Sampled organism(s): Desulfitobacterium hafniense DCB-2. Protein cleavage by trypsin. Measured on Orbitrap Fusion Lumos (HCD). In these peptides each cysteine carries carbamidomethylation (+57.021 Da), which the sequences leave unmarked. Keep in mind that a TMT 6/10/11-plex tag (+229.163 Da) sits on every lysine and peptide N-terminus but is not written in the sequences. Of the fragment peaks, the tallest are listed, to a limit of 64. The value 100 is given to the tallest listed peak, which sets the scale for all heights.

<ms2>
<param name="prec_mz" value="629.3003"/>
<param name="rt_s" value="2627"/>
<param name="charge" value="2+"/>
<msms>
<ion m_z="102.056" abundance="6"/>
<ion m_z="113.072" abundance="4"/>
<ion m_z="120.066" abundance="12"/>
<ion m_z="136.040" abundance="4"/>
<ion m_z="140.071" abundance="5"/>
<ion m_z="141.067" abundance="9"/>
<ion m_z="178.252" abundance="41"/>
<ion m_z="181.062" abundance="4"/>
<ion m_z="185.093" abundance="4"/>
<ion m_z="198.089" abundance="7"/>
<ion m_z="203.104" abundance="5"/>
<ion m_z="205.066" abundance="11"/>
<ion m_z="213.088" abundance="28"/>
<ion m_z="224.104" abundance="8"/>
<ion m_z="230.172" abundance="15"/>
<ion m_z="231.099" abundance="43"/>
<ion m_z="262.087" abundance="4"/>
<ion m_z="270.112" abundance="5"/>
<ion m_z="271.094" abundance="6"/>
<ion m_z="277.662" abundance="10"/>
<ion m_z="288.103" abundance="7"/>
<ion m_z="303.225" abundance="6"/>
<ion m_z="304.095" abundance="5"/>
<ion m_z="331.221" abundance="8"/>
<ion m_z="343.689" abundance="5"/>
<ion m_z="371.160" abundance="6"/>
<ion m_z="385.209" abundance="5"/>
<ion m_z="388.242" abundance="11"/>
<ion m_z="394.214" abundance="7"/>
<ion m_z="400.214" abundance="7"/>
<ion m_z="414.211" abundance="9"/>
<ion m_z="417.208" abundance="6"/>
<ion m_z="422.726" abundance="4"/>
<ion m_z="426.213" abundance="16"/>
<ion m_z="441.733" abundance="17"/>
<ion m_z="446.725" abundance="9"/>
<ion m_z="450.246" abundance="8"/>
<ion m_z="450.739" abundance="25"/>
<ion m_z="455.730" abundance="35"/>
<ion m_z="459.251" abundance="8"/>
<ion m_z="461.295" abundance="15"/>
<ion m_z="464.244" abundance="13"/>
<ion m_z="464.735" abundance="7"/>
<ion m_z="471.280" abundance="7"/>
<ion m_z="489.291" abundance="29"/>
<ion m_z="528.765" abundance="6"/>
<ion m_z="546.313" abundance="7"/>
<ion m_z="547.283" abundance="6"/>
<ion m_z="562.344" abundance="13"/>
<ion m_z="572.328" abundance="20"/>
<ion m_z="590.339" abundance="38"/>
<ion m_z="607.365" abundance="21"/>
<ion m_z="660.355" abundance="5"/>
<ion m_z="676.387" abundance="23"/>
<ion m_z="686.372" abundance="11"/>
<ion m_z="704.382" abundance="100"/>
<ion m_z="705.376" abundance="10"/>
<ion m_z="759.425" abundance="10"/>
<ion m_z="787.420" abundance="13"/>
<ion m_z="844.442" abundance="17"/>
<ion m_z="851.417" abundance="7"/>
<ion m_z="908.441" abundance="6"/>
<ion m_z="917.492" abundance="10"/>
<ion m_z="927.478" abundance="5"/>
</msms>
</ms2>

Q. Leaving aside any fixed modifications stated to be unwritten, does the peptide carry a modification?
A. Yes, the peptide is modified: oxidation on M6.

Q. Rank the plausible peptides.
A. TGTTNM[Oxidation]GTET
Estimated confidence: 99%
Next best: none

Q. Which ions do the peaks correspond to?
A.
| m/z | ion |
|---|---|
| 102.06 | y1-H2O |
| 120.07 | y1 |
| 230.17 | whole tag |
| 231.10 | y2-H2O |
| 303.23 | a1 |
| 331.22 | b1 |
| 388.24 | b2 |
| 461.30 | a3 |
| 471.28 | b3-H2O |
| 489.29 | b3 |
| 562.34 | a4 |
| 572.33 | b4-H2O |
| 590.34 | b4 |
| 676.39 | a5 |
| 686.37 | b5-H2O |
| 704.38 | b5 |
| 787.42 | b6-CH4SO |
| 844.44 | b7-CH4SO |
| 851.42 | b6 |
| 908.44 | b7 |

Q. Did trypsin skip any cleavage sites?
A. Missed sites: 0.

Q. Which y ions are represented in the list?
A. y1.

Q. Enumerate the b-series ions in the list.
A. b1, b2, b3, b4, b5, b6 and b7.

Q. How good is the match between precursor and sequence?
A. Calculated m/z: 629.2951; error: +8.2 ppm.